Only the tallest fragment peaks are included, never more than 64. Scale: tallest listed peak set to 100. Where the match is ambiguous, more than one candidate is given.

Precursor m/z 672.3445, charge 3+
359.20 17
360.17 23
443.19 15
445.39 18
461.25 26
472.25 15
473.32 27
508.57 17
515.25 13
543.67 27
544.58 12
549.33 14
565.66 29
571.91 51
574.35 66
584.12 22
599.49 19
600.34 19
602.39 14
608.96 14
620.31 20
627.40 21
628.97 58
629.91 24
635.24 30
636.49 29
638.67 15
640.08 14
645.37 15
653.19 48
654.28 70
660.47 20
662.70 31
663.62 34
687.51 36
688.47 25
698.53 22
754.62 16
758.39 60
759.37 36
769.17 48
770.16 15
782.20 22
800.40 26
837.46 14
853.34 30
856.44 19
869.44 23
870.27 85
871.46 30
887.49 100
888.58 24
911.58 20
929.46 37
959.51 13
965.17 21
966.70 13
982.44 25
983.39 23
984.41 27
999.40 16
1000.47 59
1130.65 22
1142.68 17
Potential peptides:
- (+57.02)-ERQEAEEAKEALLQASR 0.50
- E(+57.02)RQEAEEAKEALLQASR 0.10
- ERQE(+57.02)AEEAKEALLQASR 0.10
- something unlisted 0.30
Peak annotations, taking the likeliest candidate: 461.25 y4, 574.35 y5, 687.51 y6, 758.39 y7, 887.49 y8, 508.57 y9^2, 800.40 b6, 929.46 b7, 1000.47 b8, 654.28 b5-NH3, 982.44 b8-H2O, 620.31 b10-H2O^2, 759.37 y7+i, 888.58 y8+i

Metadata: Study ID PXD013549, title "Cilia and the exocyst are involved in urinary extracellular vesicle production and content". Sample species: Canis lupus familiaris. EVs from conditioned medium isolated by differential ultracentrifugation (143,000 x g); reduced, alkylated, trypsin-digested with deoxycholate, Strata-X cleanup; nano-LC C18 5–50% acetonitrile gradient on Orbitrap Elite. Sample details: strain: MDCK; material: extracellular vesicles from conditioned medium; medium: MEM with 5% exosome-depleted FBS; extract: ultracentrifugation pellet, tryptic digest. Proteolysis was carried out with trypsin. Instrument | LTQ Orbitrap Elite. Fragments were measured at unit resolution, so match them within 0.5 m/z.